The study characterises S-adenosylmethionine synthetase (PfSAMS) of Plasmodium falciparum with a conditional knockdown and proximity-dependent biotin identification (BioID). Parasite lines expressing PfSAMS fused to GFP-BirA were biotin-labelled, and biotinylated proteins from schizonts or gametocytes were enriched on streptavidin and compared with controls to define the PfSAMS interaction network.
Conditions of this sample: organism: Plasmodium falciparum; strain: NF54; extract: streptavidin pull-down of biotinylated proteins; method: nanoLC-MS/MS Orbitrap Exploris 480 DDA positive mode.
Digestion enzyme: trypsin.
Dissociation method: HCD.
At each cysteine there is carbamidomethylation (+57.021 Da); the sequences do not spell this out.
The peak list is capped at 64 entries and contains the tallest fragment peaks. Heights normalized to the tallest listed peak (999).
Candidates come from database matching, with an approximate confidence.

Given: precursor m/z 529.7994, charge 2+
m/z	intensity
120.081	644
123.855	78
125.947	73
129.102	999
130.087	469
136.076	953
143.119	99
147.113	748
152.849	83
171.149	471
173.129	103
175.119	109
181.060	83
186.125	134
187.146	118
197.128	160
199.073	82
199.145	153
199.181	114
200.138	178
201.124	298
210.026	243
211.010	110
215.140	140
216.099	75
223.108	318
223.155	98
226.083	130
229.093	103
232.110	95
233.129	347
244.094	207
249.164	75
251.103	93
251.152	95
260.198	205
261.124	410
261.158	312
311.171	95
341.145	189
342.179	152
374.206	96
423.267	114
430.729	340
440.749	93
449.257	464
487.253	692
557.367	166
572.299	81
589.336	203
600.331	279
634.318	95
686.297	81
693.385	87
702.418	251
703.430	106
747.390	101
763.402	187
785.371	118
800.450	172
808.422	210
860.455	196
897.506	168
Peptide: VVPYLPENK, probability 99%
Mods: none | Intensity explained: 44% | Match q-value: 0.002 | Order not fixed by the main ion series: P6-E7
Labelled peaks:
120.081	644	?
123.855	78	?
125.947	73	?
129.102	999	y1-18
130.087	469	y1-17
136.076	953	immonium Y
143.119	99	?
147.113	748	y1
152.849	83	?
171.149	471	a2
173.129	103	?
175.119	109	?
181.060	83	?
186.125	134	?
187.146	118	?
197.128	160	?
199.073	82	?
199.145	153	b2
199.181	114	?
200.138	178	?
201.124	298	?
210.026	243	?
211.010	110	?
215.140	140	?
216.099	75	?
223.108	318	?
223.155	98	?
226.083	130	?
229.093	103	?
232.110	95	?
233.129	347	?
244.094	207	?
249.164	75	?
251.103	93	?
251.152	95	?
260.198	205	?
261.124	410	?
261.158	312	y2
311.171	95	?
341.145	189	int PEN
342.179	152	?
374.206	96	int PYL
423.267	114	?
430.729	340	y7^2+
440.749	93	?
449.257	464	?
487.253	692	y4
557.367	166	?
572.299	81	?
589.336	203	?
600.331	279	y5
634.318	95	?
686.297	81	?
693.385	87	?
702.418	251	?
703.430	106	?
747.390	101	?
763.402	187	y6
785.371	118	?
800.450	172	?
808.422	210	?
860.455	196	y7
897.506	168	?